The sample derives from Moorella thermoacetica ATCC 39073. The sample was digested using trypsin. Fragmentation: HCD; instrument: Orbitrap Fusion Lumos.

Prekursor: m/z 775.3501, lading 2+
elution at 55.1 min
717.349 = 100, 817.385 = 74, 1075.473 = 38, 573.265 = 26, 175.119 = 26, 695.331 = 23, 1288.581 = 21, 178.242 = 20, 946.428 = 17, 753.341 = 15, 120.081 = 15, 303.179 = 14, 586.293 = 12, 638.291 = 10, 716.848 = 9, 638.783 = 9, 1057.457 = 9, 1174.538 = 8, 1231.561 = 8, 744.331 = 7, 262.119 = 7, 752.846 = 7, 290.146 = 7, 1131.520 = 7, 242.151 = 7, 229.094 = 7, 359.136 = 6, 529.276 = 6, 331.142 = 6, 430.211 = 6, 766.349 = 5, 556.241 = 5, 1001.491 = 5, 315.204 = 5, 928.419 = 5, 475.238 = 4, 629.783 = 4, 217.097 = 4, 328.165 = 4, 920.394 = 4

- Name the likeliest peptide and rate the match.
  1) FNGGVEEPFPGEDR | confident

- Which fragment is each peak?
  120.081 imm. F, 175.119 y1, 229.094 int NGG, 262.119 b2, 290.146 y2, 328.165 int NGGV, 359.136 b4-NH3, 556.241 y5-NH3, 573.265 y5, 766.349 prec-H2O++, 817.385 y7, 928.419 y8-H2O, 946.428 y8, 1057.457 b10-NH3, 1075.473 y9, 1131.520 b11, 1174.538 y10, 1231.561 y11, 1288.581 y12

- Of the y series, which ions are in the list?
  y1, y2, y5, y7, y8, y9, y10, y11 and y12.